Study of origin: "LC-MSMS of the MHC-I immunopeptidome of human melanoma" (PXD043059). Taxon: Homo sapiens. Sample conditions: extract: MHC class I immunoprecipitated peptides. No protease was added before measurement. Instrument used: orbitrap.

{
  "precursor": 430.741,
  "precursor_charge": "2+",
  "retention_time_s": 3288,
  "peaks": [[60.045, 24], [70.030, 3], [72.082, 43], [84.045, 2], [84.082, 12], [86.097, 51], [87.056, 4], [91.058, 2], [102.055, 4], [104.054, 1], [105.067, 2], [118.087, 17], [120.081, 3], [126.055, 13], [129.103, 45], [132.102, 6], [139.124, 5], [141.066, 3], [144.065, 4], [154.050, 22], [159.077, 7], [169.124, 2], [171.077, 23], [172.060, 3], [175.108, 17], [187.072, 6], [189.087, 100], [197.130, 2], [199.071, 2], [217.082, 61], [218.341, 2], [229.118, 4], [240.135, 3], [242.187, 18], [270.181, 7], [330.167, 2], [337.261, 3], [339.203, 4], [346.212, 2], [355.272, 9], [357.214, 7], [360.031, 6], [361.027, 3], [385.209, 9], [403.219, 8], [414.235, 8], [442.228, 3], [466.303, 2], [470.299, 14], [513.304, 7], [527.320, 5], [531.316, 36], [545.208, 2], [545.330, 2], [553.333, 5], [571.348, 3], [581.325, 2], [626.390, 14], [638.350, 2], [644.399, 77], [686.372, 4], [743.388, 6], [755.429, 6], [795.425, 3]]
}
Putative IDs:
- SEIKLDGV, very strong, 99%
Molecular formula: C37H65N9O14; Theoretical neutral mass: 859.4651 Da; Matched intensity: 74%; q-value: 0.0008; Source protein: Translin-associated protein X (TSNAX, Q99598); Organism: Homo sapiens; Order not shown by the fragments: S1-E2
Fragment matches:
m/z 60.045: a1
m/z 72.082: immonium V
m/z 84.045: immonium E-H2O
m/z 84.082: immonium K-NH3
m/z 86.097: immonium L/I
m/z 102.055: immonium E
m/z 118.087: y1
m/z 175.108: y2
m/z 189.087: a2
m/z 199.071: b2-H2O
m/z 217.082: b2
m/z 229.118: internal LD
m/z 242.187: internal IK
m/z 330.167: b3
m/z 355.272: internal IKL
m/z 357.214: internal KLD
m/z 385.209: y4-H2O
m/z 403.219: y4
m/z 414.235: internal KLDG
m/z 470.299: internal IKLD
m/z 513.304: y5-H2O
m/z 531.316: y5
m/z 553.333: b5-H2O
m/z 571.348: b5
m/z 626.390: y6-H2O
m/z 644.399: y6
m/z 686.372: b6
m/z 743.388: b7
m/z 755.429: y7-H2O